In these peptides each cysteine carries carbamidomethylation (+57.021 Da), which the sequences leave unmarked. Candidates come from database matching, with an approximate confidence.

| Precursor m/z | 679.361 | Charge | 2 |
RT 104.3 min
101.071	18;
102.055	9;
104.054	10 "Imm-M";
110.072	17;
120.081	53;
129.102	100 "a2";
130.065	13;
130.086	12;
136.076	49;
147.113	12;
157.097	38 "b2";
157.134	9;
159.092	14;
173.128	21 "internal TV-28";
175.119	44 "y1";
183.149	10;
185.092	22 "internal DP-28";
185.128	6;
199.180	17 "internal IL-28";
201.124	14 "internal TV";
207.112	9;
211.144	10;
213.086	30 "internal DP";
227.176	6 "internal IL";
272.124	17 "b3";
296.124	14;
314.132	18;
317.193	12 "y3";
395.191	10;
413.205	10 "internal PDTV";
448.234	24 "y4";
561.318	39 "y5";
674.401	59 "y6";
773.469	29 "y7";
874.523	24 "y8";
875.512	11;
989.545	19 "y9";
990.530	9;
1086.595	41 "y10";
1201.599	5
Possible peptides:
  GVDPDTVILMAAR - 99%
Mods: none | Monoisotopic mass: 1356.7071 Da | Explained intensity: 65% | Bond coverage: 10 of 12 | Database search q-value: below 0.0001 | Measured neutral mass: 1356.707 Da | Residues the ladder does not order: G1-V2

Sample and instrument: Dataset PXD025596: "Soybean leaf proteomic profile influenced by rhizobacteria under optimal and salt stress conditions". Species sampled: Glycine max. Recorded for this sample: material: leaf; setting: growth chamber, vermiculite; time: 28 days after planting. The digestion used trypsin. Note that the instrument was Q Exactive HF.